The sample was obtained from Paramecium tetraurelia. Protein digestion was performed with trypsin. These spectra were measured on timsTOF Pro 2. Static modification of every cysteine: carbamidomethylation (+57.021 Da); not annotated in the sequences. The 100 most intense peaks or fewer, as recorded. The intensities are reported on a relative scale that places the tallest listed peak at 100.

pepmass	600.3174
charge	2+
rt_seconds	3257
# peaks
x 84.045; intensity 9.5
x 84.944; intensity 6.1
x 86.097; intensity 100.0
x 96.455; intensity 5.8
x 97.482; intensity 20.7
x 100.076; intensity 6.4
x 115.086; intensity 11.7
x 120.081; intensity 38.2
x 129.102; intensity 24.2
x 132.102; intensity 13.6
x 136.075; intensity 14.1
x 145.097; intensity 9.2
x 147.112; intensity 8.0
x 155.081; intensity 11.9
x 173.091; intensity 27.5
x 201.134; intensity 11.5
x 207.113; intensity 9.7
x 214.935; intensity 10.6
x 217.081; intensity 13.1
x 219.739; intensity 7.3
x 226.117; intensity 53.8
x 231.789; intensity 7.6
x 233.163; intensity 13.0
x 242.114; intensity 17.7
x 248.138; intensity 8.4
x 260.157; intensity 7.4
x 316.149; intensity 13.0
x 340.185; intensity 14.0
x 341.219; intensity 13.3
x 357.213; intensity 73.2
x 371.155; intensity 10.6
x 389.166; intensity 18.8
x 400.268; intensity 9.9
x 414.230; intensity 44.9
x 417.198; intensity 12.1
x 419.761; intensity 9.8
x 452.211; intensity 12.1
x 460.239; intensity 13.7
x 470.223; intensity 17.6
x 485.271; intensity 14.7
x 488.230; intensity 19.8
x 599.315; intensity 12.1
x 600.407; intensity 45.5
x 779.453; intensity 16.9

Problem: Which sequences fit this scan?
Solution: ATSEVINAGPQI (0.99)

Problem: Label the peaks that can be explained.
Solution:
86.097: Imm-L/I
357.213: y3
226.117: int(PQ)
414.230: y4
173.091: b2
488.230: b5
389.166: b4
242.114: b3-H2O
470.223: b5-H2O
485.271: y5
340.185: y3-NH3
460.239: a5
132.102: y1
217.081: int(SE)
316.149: int(SEV)
417.198: int(TSEV)
155.081: b2-H2O
371.155: b4-H2O
84.045: Imm-E-H2O
145.097: a2
260.157: y2

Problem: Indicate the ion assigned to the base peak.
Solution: The ion Imm-L/I gives the peak at m/z 86.097; it corresponds to the immonium ion of leucine or isoleucine.

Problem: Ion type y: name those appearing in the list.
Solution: y1, y2, y3, y4 and y5.

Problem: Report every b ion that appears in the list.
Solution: b2, b4 and b5.

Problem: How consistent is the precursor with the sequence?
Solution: Taking 600.3170 as the calculated m/z, the error equals +0.7 ppm.